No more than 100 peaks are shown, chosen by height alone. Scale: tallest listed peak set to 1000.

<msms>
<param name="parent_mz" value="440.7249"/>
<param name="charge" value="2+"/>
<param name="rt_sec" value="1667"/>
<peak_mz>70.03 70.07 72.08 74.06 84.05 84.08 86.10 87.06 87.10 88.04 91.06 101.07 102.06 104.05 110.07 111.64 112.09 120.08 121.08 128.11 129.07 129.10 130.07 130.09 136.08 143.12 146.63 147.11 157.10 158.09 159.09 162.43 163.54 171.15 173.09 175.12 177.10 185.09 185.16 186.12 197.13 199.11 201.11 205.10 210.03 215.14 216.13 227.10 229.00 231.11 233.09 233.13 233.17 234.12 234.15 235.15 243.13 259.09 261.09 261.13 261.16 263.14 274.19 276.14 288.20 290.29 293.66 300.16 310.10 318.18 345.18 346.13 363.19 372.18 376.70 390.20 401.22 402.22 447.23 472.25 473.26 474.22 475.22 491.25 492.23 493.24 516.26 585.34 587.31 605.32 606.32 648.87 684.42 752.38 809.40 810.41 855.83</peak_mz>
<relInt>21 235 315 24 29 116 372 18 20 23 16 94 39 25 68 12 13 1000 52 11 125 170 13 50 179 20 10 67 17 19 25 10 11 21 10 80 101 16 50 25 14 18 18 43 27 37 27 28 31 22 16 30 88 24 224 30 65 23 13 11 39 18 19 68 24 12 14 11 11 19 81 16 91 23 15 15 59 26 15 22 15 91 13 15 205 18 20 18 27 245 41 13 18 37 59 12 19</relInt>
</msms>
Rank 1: AGFLEESK
Match confidence: 0.99
Elemental formula: C39H61N9O14
Calculated monoisotopic mass: 879.4338 Da
Mass error: +1.6 ppm
Matched intensity: 67%
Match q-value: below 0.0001
Measured neutral mass: 879.435 Da
Residues whose order the peaks leave open: none
Matched peaks: 84.05 imm. E-18; 84.08 imm. K-17; 86.10 imm. L/I; 87.10 imm. L/I 13C; 101.07 a2; 102.06 imm. E; 120.08 imm. F; 121.08 imm. F 13C; 129.07 b2; 129.10 y1-18; 130.09 y1-17; 147.11 y1; 177.10 int. GF-28; 205.10 int. GF; 215.14 int. LE-28; 216.13 y2-18; 233.17 int. FL-28; 234.15 y2; 243.13 int. LE; 259.09 int. EE; 261.16 int. FL; 276.14 b3; 318.18 int. GFL; 345.18 y3-18; 346.13 int. EES; 363.19 y3; 372.18 int. LEE; 376.70 y6(2+); 390.20 int. FLE; 447.23 int. GFLE; 474.22 y4-18; 475.22 y4-18 13C; 492.23 y4; 493.24 y4 13C; 587.31 y5-18; 605.32 y5; 606.32 y5 13C; 752.38 y6; 809.40 y7; 810.41 y7 13C

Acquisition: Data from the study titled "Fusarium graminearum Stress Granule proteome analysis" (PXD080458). Derived from Fusarium graminearum. Conditions of this sample: extract: stress granule-enriched fraction. Enzyme used for proteolysis: trypsin. Acquisition instrument: Q Exactive.